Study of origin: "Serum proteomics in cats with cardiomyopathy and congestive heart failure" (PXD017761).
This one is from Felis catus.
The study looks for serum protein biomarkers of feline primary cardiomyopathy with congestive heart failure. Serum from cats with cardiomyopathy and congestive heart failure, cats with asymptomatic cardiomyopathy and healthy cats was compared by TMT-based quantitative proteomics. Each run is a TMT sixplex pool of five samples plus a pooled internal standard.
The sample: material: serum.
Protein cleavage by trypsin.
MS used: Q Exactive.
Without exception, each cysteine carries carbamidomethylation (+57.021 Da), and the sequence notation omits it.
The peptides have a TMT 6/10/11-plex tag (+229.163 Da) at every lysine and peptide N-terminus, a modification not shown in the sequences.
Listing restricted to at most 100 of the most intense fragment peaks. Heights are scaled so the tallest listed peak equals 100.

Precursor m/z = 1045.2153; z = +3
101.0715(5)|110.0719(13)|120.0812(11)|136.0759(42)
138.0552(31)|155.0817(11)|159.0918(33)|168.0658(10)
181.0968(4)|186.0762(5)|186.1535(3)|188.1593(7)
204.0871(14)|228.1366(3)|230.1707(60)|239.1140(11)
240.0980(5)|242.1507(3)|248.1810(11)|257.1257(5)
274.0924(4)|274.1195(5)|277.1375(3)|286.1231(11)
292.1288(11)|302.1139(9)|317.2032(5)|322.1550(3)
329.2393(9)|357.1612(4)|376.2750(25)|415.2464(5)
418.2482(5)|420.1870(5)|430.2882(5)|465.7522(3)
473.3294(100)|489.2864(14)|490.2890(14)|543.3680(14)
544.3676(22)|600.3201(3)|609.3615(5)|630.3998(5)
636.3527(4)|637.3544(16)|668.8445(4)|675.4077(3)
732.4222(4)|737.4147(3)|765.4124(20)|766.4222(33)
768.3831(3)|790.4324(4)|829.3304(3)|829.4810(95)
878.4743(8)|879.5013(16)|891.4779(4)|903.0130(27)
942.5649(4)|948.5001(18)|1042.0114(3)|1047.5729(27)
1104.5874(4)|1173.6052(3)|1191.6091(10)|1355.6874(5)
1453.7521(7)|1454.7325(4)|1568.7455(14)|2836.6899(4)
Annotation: 376.2750 = y1 | 473.3294 = y2 | 329.2393 = b1 | 430.2882 = b2 | 543.3680 = b3 | 630.3998 = b4 | 790.4324 = b5 | 891.4779 = b6 | 948.5001 = b7 | 1047.5729 = b8 | 1104.5874 = b9 | 1191.6091 = b10 | 1173.6052 = b10-H2O | 302.1139 = int PGM(+15.99) | 420.1870 = int YQQ | 101.0715 = immonium Q | 136.0759 = immonium Y | 159.0918 = immonium W | 230.1707 = intact tag
Peptide matches:
- VTISCTGVGSSVYWYQQIPGM(+15.99)TPK (confidence 95%)
Modified residues: oxidation on M21 | Calculated monoisotopic mass: 3132.6030 Da | Precursor mass error: +6.7 ppm | Share of listed intensity explained: 41% | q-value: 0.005 | From protein: Ig lambda variable (A0A291NH71) | Protein positions: 37-60 | Observed mass: 3132.624 Da